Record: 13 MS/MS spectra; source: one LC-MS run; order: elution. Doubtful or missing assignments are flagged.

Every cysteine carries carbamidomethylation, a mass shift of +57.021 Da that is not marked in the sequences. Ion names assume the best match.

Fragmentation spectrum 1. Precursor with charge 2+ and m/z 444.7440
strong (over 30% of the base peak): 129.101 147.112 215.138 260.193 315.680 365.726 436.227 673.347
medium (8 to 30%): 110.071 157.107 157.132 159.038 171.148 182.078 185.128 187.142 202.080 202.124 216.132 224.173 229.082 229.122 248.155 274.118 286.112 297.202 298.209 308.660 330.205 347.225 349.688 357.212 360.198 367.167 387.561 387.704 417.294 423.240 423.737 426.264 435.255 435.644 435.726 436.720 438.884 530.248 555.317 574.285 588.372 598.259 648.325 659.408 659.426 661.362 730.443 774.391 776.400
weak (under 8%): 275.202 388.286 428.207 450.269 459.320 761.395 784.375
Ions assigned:
mz,ion
147.11,y1 +K
275.20,y2 +K
388.29,y3 +I
459.32,y4 +A
588.37,y5 +E
659.41,y6 +A
330.21,y6++
730.44,y7 +A
365.73,y7++
159.04,b1 +[Carbamyl]-D
129.10,y1-H2O
357.21,y7-NH3++
202.08,a2
436.23,parent-NH3++
Leading candidate: [Carbamyl]-DAAEAIKK, probability 90%
Modifications: carbamylation on the N-terminus; Source protein: Isocitrate dehydrogenase [NADP] cytoplasmic (IDH1, O75874); Precursor neutral mass: 887.473 Da; Order taken from the database: none

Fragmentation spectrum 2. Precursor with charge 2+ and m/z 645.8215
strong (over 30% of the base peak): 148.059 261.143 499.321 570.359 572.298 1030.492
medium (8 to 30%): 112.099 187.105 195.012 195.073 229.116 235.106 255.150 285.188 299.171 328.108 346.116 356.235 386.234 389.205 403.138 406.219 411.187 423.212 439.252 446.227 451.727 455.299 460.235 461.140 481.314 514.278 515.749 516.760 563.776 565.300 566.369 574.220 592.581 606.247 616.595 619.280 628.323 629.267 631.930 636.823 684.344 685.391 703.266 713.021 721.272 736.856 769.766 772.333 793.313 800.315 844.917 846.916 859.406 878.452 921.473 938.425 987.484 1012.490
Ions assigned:
mz,ion
148.06,y1 +E
261.14,y2 +L
389.21,y3 +Q
446.23,y4 +G
606.25,y5 +C
721.27,y6 +D
285.19,b2 +[Carbamyl]-KI
386.23,b3 +T
499.32,b4 +I
570.36,b5 +A
685.39,b6 +D
423.21,b7++ +C
451.73,b8++ +G
1030.49,b9 +Q
515.75,b9++
572.30,b10++ +L
703.27,y6-H2O
481.31,b4-H2O
1012.49,b9-H2O
563.78,b10-NH3++
636.82,parent-H2O++
299.17,internal GQL
346.12,internal CGQ
461.14,internal DCGQ
Leading candidate: [Carbamyl]-KITIADCGQLE, probability 80% or K[Carbamyl]ITIADCGQLE, probability 5%
Positional isomers that this scan does not fully resolve.
Source protein: Peptidyl-prolyl cis-trans isomerase A (PPIA, P62937); Precursor neutral mass: 1289.628 Da

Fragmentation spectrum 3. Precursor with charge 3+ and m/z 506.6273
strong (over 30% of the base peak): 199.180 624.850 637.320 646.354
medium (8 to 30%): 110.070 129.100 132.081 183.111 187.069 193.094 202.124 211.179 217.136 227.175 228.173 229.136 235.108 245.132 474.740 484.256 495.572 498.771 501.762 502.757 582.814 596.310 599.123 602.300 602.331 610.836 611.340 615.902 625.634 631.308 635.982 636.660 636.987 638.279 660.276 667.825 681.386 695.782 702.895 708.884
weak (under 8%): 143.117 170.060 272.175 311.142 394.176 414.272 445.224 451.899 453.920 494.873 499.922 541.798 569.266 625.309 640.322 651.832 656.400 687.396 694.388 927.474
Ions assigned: none made
Leading candidate: unassigned
Precursor neutral mass: 1516.860 Da

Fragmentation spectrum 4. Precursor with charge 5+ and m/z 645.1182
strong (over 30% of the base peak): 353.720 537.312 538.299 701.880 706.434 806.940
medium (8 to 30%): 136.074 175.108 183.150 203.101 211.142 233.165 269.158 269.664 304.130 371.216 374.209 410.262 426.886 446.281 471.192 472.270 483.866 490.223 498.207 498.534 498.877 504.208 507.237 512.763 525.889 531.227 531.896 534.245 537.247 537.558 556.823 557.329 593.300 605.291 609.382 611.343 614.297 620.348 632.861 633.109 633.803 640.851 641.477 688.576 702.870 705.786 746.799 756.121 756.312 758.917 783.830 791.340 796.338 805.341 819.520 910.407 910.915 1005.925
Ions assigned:
mz,ion
609.38,y5
706.43,y6 +P
353.72,y6++
819.52,y7 +L
410.26,y7++
620.35,y11++
701.88,y12++ +Y
806.94,y14++ +PI
538.30,y14+++
203.10,b2 +TT
472.27,b5 +GIV
756.31,b7 +MD[Cation:K]
805.34,b16++
910.41,b18++ +PI
611.34,y11-H2O++
746.80,b15-H2O++
796.34,b16-H2O++
175.11,a2
183.15,internal PI-CO
211.14,internal PI
374.21,internal PIY
136.07,immonium Y
910.92,b18++ M+1
Leading candidate: TTGIVMDSGDGVTHTVPIYEGYALPHAILR plus a potassium ion in place of a proton (+37.956 Da), site not determined, probability 40%
Precursor neutral mass: 3220.555 Da

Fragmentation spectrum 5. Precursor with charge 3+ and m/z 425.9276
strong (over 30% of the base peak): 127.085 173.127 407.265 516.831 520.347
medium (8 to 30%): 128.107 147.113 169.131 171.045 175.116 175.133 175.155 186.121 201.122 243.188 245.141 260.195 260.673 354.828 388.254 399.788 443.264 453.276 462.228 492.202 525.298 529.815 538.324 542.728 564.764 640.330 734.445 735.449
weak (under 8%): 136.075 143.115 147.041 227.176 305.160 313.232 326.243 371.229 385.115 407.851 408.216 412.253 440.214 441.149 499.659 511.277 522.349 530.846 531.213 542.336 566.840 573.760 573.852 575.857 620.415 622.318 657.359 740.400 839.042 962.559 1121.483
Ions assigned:
mz,ion
147.11,y1 +K
260.20,y2 +L
407.27,y3 +F
520.35,y4 +L
734.45,y6 +DV
453.28,y7++ +K[Carbamyl]
962.56,y8 +G
538.32,y9++ +L
201.12,b2 +SL
371.23,b4 +LG
542.34,b5 +K[Carbamyl]
657.36,b6 +D
529.82,y9-NH3++
525.30,b5-NH3
640.33,b6-NH3
173.13,a2
227.18,internal LL
Leading candidate: SLLGK[Carbamyl]DVLFLK, probability 90%
Modifications: carbamylation on K5; Precursor neutral mass: 1274.761 Da; Order taken from the database: S1-L2

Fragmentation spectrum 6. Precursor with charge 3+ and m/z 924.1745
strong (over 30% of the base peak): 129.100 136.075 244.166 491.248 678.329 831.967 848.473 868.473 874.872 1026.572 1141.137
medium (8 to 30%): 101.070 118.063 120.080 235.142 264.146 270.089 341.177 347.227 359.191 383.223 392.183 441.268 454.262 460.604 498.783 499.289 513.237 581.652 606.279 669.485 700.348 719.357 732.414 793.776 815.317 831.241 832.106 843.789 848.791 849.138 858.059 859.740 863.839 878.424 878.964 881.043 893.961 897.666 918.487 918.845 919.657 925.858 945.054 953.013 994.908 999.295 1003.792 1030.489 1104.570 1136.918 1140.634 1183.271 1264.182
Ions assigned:
mz,ion
244.17,y2 +PK
868.47,y8
498.78,y9++ +K
831.97,y15++
945.05,y17++ +LI
1026.57,y18++ +Y
1140.63,y20++ +DL
392.18,b3 +LDY
491.25,b4 +V
606.28,b5 +D
719.36,b6 +L
1264.18,b22++
878.96,b15-H2O++
918.49,parent-NH3+++
120.08,immonium F
136.08,immonium Y
499.29,y9++ M+1
1141.14,y20++ M+1
Leading candidate: LDYVDLYLIHFPVSVKPGEEVIPK, probability 90%
Modifications: none; Precursor neutral mass: 2769.502 Da; Cleavage: one end was not made by the enzyme; Order taken from the database: L1-Y3, H10-V15, P17-I22, P23-K24

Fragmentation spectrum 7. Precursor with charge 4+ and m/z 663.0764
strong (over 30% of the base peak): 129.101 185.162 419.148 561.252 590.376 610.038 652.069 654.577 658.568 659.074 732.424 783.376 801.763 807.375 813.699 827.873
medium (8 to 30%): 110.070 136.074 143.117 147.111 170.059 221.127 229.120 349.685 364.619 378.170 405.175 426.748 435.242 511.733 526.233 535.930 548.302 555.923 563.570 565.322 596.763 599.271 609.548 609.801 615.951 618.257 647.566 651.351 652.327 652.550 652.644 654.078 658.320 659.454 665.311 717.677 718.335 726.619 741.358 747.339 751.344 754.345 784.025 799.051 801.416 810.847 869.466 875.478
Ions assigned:
mz,ion
147.11,y1 +K
548.30,y5
732.42,y7 +AI
435.24,y8++ +H
610.04,y22++++
783.38,b7
129.10,y1-H2O
185.16,a2
658.57,parent-H2O++++
110.07,immonium H
Leading candidate: VIHDNFGIVEGLM[Oxidation]TTVHAITATQK and a calcium ion in place of two protons (+37.947 Da), position not fixed by the fragments, probability 40%
Precursor neutral mass: 2648.276 Da

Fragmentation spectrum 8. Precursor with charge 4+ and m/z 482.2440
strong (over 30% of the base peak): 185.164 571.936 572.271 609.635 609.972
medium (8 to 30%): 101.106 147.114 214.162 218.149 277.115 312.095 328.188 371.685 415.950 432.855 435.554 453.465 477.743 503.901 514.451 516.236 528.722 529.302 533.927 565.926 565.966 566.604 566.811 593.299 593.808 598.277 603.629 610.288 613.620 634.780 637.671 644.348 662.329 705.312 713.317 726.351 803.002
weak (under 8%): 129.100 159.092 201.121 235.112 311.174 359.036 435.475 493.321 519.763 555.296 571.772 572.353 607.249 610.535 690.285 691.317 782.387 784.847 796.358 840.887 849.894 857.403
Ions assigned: none made
Leading candidate: unidentified
Precursor neutral mass: 1924.947 Da

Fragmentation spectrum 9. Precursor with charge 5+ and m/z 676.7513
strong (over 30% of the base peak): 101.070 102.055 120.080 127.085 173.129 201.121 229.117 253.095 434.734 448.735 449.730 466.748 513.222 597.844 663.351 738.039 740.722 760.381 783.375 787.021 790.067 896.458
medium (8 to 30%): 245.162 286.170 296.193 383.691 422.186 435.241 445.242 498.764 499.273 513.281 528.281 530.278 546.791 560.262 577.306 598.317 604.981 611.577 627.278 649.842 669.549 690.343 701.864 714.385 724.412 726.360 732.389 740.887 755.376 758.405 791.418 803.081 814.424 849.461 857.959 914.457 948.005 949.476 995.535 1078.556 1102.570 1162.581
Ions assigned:
mz,ion
445.24,y5
560.26,y6 +D
760.38,y8 +TV
530.28,y10++ +QK[Carbamyl]
726.36,b6
783.38,b7 +G
896.46,b8 +I
448.74,b8++
995.54,b9 +V
814.42,b15++
740.72,b21+++
1078.56,b31+++
914.46,y9-NH3
714.39,y14-H2O++
755.38,b14-NH3++
101.07,immonium Q
102.06,immonium E
120.08,immonium F
Leading candidate: VIHDNFGIVEGLMTTVHAITATQK[Carbamyl]TVDGPSGK, probability 35%
Precursor neutral mass: 3378.720 Da

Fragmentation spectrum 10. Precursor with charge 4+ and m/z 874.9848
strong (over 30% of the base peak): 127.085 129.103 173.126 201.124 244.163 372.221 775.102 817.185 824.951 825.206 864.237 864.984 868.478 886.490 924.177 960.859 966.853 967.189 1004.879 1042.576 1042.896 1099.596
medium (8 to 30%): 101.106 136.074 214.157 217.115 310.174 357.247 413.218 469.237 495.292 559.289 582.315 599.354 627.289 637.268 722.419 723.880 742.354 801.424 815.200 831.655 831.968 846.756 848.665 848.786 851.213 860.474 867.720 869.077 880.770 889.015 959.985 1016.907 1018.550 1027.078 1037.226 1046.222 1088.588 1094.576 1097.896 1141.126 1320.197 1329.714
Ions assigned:
mz,ion
244.16,y2 +PK
357.25,y3 +I
868.48,y8
831.97,y15++
722.42,y19+++
886.49,y23+++
924.18,y24+++ +L
966.85,y25+++ +Q
1042.58,y27+++ +NL
1099.60,y28+++ +K[Carbamyl]
824.95,y28++++
201.12,b2 +SL
372.22,b3 +K[Carbamyl]
599.35,b5 +NL
801.42,b20+++
129.10,y1-H2O
1320.20,y23-H2O++
469.24,b4-NH3
582.32,b5-NH3
173.13,a2
101.11,immonium K
136.07,immonium Y
825.21,y28++++ M+1
967.19,y25+++ M+1
Leading candidate: SLK[Carbamyl]NLQLDYVDLYLIHFPVSVKPGEEVIPK, probability 40%
Precursor neutral mass: 3495.910 Da

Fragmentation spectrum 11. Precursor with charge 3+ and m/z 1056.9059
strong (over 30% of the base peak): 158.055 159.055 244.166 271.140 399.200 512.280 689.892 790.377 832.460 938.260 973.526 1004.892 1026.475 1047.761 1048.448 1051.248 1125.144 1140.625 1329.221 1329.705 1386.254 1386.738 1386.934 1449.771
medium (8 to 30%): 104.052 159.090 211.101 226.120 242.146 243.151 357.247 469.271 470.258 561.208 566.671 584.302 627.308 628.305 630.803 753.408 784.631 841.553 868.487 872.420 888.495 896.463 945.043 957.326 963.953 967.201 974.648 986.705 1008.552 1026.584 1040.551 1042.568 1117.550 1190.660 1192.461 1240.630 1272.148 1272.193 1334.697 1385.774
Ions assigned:
mz,ion
244.17,y2 +PK
357.25,y3 +I
868.49,y8
689.89,y13++
888.50,y16++ +IHF
945.04,y17++ +L
1026.58,y18++ +Y
1140.63,y20++ +DL
1329.22,y23++ +DYV
1385.77,y24++ +L
1449.77,y25++ +Q
158.06,b1 +[Carbamyl]-N
271.14,b2 +L
399.20,b3 +Q
512.28,b4 +L
627.31,b5 +D
790.38,b6 +Y
1117.55,b9 +VDL
753.41,y7-H2O
872.42,b7-NH3
1190.66,b20-H2O++
1051.25,parent-NH3+++
470.26,internal LQLD
Leading candidate: [Carbamyl]-NLQLDYVDLYLIHFPVSVKPGEEVIPK, probability 90%
Modifications: carbamylation on the N-terminus; Precursor neutral mass: 3167.696 Da; Order taken from the database: D8-L9, I12-F14, P15-K19, P20-V24, P26-K27

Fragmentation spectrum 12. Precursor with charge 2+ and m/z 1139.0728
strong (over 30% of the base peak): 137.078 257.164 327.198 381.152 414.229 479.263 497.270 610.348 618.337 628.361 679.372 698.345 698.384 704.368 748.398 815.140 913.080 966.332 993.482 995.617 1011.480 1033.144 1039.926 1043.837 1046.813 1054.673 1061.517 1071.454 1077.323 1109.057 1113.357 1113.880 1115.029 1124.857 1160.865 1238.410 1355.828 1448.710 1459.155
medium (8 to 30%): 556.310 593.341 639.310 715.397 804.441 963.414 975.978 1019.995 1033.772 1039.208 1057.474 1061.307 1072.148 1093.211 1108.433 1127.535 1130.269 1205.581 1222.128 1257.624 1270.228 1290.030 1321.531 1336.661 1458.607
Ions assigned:
mz,ion
704.37,y6
1448.71,y12
975.98,y17++
1011.48,y18++ +A
327.20,b3 +[Carbamyl]-IVA
414.23,b4 +S
628.36,b6 +TL
715.40,b7 +S
1205.58,y10-NH3
497.27,b5-H2O
610.35,b6-H2O
Leading candidate: [Carbamyl]-IVASTLSNPELFEEWTGNVK, probability 40%
Precursor neutral mass: 2276.131 Da

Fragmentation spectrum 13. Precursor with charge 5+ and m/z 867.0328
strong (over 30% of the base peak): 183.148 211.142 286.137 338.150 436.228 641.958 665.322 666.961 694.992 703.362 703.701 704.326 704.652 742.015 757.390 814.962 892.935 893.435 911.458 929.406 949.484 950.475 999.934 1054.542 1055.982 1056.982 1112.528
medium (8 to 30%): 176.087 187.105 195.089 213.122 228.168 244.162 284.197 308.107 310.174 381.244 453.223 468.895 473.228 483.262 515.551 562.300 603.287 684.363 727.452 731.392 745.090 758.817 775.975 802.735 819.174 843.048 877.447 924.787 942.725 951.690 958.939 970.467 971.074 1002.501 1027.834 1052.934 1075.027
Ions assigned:
mz,ion
310.17,y2 +YK
877.45,y6
892.94,y14++
949.48,y15++ +L
1054.54,y17++ +PL
703.36,y17+++
195.09,b2 +GH
436.23,b4 +LQ
1055.98,b20++
1112.53,b21++ +I
284.20,internal GLI
286.14,internal GID
703.70,y17+++ M+1
893.44,y14++ M+1
Leading candidate: GHLQIAACPNQDPLQGTTGLIPLLGIDVWEHAYYLQYK and a potassium ion in place of a proton (+37.956 Da), position not fixed by the fragments, probability 40%
Precursor neutral mass: 4330.128 Da

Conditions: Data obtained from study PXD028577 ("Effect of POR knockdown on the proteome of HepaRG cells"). Organism of origin: Homo sapiens. Proteomic effects of CRISPR/Cas9-mediated POR knockdown in the human hepatic cell line HepaRG were studied. Two independent POR knockdown lines were compared with a vector control line using label-free LC-MS/MS, with three biological replicates each. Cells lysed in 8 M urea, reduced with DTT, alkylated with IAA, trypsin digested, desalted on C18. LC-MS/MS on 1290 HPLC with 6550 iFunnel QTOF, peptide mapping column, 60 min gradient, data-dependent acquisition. Conditions of this sample: strain: HepaRG; material: differentiated HepaRG cells; genotype: vector control. Proteolysis: trypsin. Spectra were acquired on 6550 iFunnel Q-TOF LC/MS.